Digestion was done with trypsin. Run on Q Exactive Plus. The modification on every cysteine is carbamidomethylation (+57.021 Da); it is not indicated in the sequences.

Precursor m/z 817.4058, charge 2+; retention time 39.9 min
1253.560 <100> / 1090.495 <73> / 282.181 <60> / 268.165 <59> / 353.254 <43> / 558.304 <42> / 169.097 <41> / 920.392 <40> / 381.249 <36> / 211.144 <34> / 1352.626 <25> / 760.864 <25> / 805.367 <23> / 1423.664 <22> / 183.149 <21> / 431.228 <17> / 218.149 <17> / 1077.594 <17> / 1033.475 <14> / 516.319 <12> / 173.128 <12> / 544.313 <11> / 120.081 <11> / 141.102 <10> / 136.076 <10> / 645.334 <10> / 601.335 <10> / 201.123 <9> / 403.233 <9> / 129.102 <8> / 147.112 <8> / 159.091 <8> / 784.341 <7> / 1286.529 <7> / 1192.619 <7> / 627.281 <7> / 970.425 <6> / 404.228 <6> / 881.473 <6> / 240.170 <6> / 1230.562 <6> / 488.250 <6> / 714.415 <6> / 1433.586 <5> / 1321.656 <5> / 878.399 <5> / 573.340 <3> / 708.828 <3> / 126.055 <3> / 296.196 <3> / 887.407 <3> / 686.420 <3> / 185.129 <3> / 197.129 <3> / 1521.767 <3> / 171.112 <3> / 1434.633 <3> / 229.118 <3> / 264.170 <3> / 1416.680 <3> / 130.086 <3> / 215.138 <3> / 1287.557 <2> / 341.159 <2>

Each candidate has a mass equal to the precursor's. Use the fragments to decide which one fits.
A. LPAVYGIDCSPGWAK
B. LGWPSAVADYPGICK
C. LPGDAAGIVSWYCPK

Answer: A
b and y ions that find a matching peak: 20 for A, 3 for B and 6 for C.

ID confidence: confident, 99%
Peak annotations:
y11	1253.56
y10	1090.50
b3	282.18
int PAV	268.17
a4	353.25
y5	558.30
int PA	169.10
y8	920.39
b4	381.25
b2	211.14
y12	1352.63
y14++	760.86
y7	805.37
y13	1423.66
a2	183.15
int PAVY	431.23
y2	218.15
y9	1033.48
a5	516.32
b5	544.31
int PA-CO	141.10
immonium Y	136.08
y6	645.33
b6	601.34
y2-NH3	201.12
y1-H2O	129.10
y1	147.11
immonium W	159.09
y11++	627.28
y3	404.23
int PAVYG	488.25
b7	714.42
a6	573.34
a7	686.42
int AV	171.11
int ID	229.12
b3-H2O	264.17
y1-NH3	130.09
int PGW	341.16
Likely interfering peptide: LTVEDPVTVEYITR/2 at m/z 817.94, with b2 215.14, y7 881.47, y9 1077.59, y10 1192.62, y11 1321.66, y13 1521.77